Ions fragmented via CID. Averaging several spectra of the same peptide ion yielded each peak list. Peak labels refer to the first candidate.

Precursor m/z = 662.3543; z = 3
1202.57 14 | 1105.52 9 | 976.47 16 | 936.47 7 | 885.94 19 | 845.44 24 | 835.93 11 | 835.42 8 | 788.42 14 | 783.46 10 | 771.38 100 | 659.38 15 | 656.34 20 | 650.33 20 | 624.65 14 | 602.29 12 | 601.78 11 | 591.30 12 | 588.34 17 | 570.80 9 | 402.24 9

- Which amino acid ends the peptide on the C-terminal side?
  R, that is, arginine.

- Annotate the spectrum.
  y3 402.24; b11^2+ 570.80; y5 588.34; y11^2+ 601.78; y11^2+ iso1 602.29; y18^3+ 624.65; precursor-18^3+ 656.34; y6 659.38; y15^2+ 771.38; b8 783.46; y7 788.42; y16^2+ 835.42; y16^2+ iso1 835.93; y8 845.44; y17^2+ 885.94; y18^2+ 936.47; y9 976.47; y10 1105.52; y11 1202.57

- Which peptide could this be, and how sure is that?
  ITTKPGGKPEMGEASVVQR - 99%